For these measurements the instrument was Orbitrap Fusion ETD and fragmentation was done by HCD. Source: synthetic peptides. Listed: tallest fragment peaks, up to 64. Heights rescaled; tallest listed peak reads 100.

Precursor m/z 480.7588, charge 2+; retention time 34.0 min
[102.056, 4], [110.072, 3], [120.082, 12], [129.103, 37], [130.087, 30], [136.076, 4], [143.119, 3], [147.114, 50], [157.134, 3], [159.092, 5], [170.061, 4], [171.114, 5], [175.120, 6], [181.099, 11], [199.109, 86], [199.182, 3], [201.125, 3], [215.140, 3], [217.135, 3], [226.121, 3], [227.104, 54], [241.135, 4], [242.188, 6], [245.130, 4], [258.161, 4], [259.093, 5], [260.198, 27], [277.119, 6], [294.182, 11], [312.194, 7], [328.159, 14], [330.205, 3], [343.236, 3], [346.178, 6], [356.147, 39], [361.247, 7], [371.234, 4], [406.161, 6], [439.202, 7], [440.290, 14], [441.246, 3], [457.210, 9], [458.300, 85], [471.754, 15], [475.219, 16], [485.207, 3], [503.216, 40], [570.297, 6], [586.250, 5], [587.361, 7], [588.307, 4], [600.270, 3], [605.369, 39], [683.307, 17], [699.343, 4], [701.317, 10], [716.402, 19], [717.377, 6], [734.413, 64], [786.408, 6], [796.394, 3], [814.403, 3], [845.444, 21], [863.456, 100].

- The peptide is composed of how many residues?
  The peptide is 8 residues long.

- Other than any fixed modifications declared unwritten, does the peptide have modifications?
  No reportable modification.

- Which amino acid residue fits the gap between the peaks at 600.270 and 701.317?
  The distance between the peaks is 101.047, which fits the residue mass of threonine (T), 101.048.

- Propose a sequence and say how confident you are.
  1) PEEFPTLK (prob. 0.99)

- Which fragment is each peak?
  y1: 147.11
y2: 260.20
y3: 361.25
y4: 458.30
y5: 605.37
y6: 734.41
y7: 863.46
b2: 227.10
b3: 356.15
b4: 503.22
b5: 600.27
b6: 701.32
b7: 814.40
y1-H2O: 129.10
y1-NH3: 130.09
y2-H2O: 242.19
y3-H2O: 343.24
y4-H2O: 440.29
y5-H2O: 587.36
y5-H2O(2+): 294.18
y6-H2O: 716.40
y7-H2O: 845.44
b4-H2O: 485.21
b6-H2O: 683.31
b7-H2O: 796.39
a2: 199.11
a4: 475.22
a7: 786.41
p-H2O(2+): 471.75
int TL: 215.14
int FP-CO: 217.14
int FP: 245.13
int EE: 259.09
int EF: 277.12
int PTL: 312.19
int FPT: 346.18
int EEF: 406.16
imm(E): 102.06
imm(F): 120.08

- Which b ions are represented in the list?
  b2, b3, b4, b5, b6 and b7.

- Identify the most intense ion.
  mz=863.456; ion=y7; description=the last 7 residues (EEFPTLK), charge 1+